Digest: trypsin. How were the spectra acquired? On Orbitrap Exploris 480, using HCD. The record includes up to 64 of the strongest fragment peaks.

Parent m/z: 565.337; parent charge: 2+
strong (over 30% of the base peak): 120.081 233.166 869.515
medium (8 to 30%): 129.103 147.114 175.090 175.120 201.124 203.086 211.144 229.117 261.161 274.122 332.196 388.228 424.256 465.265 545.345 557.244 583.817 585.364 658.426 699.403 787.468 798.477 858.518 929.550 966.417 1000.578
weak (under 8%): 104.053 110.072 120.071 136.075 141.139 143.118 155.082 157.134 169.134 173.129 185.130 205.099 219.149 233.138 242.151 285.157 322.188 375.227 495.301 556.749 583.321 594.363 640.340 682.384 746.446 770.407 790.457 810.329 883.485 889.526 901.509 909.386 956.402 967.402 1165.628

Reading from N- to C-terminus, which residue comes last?
K = lysine.

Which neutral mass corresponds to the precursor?
Take the m/z, subtract 1.00728, multiply what remains by 2, and you get 1128.659 Da.

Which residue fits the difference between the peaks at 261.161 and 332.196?
The step is 71.035; alanine (A) has residue mass 71.037 and matches it.

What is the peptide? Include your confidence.
FIAVNPLVEK (prob. 0.99)

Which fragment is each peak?
147.114 (y(1)+); 375.227 (y(3)+); 585.364 (y(5)+); 699.403 (y(6)+); 798.477 (y(7)+); 869.515 (y(8)+); 261.161 (b(2)+); 332.196 (b(3)+); 129.103 (y(1)-H2O+); 682.384 (y(6)-NH3+); 233.166 (a(2)+); 157.134 (int IA-CO); 185.130 (int IA); 211.144 (int PL); 285.157 (int AVN); 424.256 (int VNPL); 120.081 (Imm-F)
Apparently also in the isolation window: MAAAELGISIR, charge 2, m/z 566.32; its peaks: 175.120 (y(1)+); 203.086 (b(2)+); 274.122 (b(3)+); 545.345 (y(5)+); 658.426 (y(6)+); 787.468 (y(7)+); 929.550 (y(9)+); 1000.578 (y(10)+)